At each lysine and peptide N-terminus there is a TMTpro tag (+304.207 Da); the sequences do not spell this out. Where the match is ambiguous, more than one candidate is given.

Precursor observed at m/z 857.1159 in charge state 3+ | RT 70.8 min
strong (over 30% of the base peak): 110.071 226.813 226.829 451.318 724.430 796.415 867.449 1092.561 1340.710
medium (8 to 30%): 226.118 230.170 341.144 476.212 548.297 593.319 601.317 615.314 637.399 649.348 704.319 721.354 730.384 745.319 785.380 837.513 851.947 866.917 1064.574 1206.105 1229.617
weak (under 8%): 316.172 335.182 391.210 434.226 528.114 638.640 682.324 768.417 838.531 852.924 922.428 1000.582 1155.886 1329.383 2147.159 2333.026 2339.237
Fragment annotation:
m/z 451.318: y1
m/z 637.399: y2
m/z 724.430: y3
m/z 837.513: y4
m/z 1000.582: y5
m/z 1340.710: y8
m/z 851.947: y11^2+
m/z 548.297: b2
m/z 649.348: b3
m/z 796.415: b4
m/z 867.449: b5
m/z 1092.561: b7
m/z 1229.617: b8
m/z 615.314: b8^2+
m/z 721.354: b10^2+
m/z 785.380: b11^2+
m/z 866.917: b12^2+
m/z 730.384: y9-H2O^2+
m/z 768.417: a4
m/z 1064.574: a7
m/z 226.118: internal PQ
m/z 341.144: internal PDQ
m/z 704.319: internal PDQYLS
m/z 110.071: imm. H
Possible peptides:
1) NETFAPQHPDQYLSWK (very strong, 99%)
Elemental formula: C106[13C]14H175N25[15N]4O33
Intensity explained: 69%
Backbone bonds with an ion: 12 of 15
Precursor neutral mass: 2568.326 Da
Order taken from the database: N1-E2, P6-Q7, P9-D10

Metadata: Cleaved with trypsin. Data acquired on Orbitrap Fusion Lumos.